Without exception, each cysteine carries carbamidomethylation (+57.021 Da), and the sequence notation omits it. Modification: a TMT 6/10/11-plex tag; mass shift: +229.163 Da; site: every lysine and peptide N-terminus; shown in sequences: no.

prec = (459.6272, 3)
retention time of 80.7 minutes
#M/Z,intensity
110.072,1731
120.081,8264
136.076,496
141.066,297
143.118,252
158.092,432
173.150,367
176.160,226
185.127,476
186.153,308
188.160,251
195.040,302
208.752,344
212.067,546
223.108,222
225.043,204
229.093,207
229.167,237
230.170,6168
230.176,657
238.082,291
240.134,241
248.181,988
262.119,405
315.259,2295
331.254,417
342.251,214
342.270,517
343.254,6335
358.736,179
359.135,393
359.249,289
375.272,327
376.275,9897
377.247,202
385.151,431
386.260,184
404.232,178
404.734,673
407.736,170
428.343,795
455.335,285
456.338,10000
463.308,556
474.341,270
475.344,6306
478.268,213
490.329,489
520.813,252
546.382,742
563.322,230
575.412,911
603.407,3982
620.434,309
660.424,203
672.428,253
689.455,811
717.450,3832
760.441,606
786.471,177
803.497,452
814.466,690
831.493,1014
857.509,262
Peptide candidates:
1. ILFNNAVK - firm, 99%
Modifications: only the fixed ones
Molecular formula: C59[13C]8H111N13[15N]2O15
Calculated mass: 1375.8593 Da
Explained intensity: 79%
Taxon: Homo sapiens
Observed mass: 1375.860 Da
Residues whose order the peaks leave open: none
Annotated peaks: b2 456.338, y1 376.275, immonium F 120.081, b1 343.254, y2 475.344, tag ion 230.170, b3 603.407, b4 717.450, a1 315.259, b5 831.493, a3 575.412, a4 689.455, a2 428.343, y3 546.382, b5-NH3 814.466, a5 803.497, internal FN 262.119, y1-NH3 359.249, internal NN 229.093, y4 660.424

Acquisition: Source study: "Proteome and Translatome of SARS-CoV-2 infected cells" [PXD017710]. Taxonomy: Homo sapiens. Experimental condition: run type: fraction series; material: cells; fraction: 8. The proteins were cleaved with trypsin. Note that the data were acquired on Q Exactive HF with HCD fragmentation.